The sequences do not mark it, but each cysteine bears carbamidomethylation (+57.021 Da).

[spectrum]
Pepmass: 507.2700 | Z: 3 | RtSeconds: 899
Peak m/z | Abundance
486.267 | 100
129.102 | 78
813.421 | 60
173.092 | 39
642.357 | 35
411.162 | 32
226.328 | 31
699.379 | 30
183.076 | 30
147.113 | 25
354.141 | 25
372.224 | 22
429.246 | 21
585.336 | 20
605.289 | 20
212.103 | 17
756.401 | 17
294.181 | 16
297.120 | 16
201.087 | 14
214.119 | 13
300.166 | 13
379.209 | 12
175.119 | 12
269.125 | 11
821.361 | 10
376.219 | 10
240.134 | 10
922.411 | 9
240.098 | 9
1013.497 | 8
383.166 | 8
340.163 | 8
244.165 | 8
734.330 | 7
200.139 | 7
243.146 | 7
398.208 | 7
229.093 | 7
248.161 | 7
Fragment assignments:
- 147.113: y1 +K
- 248.161: y2 +T
- 376.219: y4 +GA
- 605.289: y7 +GGD
- 734.330: y8 +E
- 821.361: y9 +S
- 922.411: y10 +T
- 129.102: y1-H2O
Top hit: KVEKITSEGGDGATK
ID confidence: strong
Molecular formula: C63H110N18O25; Calculated mass: 1518.7890 Da; Backbone bonds with an ion: 7 of 14; From protein: Neurofilament medium polypeptide (Nefm, P12839); Location: 787-801; Order not shown by the fragments: K1-I5, G9-D11, G12-A13
Probable second peptide in the scan: EAGGGGVGGPGAK (2+, m/z 507.25): b2 201.087, y4 372.224, y5 429.246, y6 486.267, y7 585.336, y8 642.357, y9 699.379, y10 756.401, y11 813.421

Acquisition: The biological material was derived from Rattus norvegicus. The sample: strain: Brown Norway; material: visual cortex. The proteins were cleaved with trypsin. MS instrument: Orbitrap Exploris 480.